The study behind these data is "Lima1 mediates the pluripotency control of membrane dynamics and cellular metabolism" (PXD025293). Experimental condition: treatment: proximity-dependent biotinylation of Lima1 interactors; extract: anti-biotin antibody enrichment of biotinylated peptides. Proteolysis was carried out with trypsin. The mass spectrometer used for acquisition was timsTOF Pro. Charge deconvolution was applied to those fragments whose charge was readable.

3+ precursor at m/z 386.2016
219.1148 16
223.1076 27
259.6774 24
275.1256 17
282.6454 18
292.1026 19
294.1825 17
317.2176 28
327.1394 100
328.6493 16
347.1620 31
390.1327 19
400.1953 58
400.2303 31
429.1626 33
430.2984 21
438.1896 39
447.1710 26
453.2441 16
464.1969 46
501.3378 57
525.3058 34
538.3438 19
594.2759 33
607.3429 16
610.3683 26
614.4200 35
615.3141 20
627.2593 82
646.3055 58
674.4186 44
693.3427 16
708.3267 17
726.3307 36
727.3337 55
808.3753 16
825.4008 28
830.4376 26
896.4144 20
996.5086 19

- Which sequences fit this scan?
  LFAVVYHHGN
Certainty: very high

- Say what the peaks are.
  y3	327.1394
int VYH	400.1953
int YHH	438.1896
y4-NH3	447.1710
y4	464.1969
y5	627.2593
y6	726.3307
y7-NH3	808.3753
y7	825.4008

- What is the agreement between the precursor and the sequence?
  The m/z calculates to 386.2015, so the error is +0.4 ppm.